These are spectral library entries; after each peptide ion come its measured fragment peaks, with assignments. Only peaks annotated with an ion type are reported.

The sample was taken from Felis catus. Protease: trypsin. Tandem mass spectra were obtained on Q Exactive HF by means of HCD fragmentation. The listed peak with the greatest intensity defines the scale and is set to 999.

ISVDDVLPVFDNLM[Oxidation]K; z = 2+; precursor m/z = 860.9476
120.081	367	imm. F
129.102	177	y_1-H2O
130.086	123	y_1-NH3
147.113	185	y_1
173.129	227	a_2
183.113	298	b_2-H2O
201.123	357	b_2
282.182	195	b_3-H2O
294.148	184	y_2
302.136	260	SVD internal
330.130	872	VDD internal
389.219	198	y_3-H2O
415.220	147	b_4
417.161	432	SVDD internal
443.216	184	DDVL internal
457.280	186	y_4-CH4SO
459.222	178	PVFD internal
512.235	237	b_5-H2O
521.276	191	y_4
530.246	155	b_5
572.306	176	y_5-CH4SO
573.265	170	PVFDN internal
611.303	147	b_6-H2O
636.301	125	y_5
686.351	238	PVFDNL internal
783.372	167	y_6
915.494	999	y_8-CH4SO
979.493	678	y_8
1028.578	277	y_9-CH4SO
1092.582	162	y_9
P(correct): 99%